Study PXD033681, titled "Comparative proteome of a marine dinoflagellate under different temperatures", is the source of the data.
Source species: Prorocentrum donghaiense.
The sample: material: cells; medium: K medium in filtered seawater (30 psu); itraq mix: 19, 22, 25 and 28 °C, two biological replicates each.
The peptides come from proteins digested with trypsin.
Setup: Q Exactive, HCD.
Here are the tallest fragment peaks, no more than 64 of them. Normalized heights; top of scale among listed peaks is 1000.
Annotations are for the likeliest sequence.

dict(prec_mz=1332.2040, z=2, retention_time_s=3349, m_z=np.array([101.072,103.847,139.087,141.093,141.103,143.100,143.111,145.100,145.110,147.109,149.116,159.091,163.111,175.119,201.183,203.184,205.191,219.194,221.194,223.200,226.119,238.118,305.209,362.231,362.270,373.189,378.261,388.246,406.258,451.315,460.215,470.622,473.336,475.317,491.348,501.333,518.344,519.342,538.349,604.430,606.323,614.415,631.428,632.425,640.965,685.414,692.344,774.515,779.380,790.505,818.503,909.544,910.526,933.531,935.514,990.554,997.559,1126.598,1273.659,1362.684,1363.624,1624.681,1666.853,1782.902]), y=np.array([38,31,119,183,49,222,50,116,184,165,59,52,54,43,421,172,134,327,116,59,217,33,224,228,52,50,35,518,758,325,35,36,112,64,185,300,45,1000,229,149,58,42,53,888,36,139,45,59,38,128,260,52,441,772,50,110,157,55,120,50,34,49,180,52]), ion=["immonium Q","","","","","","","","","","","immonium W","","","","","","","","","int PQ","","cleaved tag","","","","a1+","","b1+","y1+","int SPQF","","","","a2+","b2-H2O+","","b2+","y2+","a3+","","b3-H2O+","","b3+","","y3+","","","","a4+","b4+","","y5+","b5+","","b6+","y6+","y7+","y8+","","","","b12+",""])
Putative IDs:
#1 [iTRAQ8plex]-TIIWN[Deamidated]GPM[Oxidation]GVFESPQFSK[iTRAQ8plex], firm, 98%
Theoretical neutral mass: 2662.3926 Da
Mass error: +0.3 ppm
Matched intensity: 62%
Backbone bonds with an ion: 13 of 17
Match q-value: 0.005
Observed mass: 2662.393 Da
Stretches of unproven order: P7-V10, P14-Q15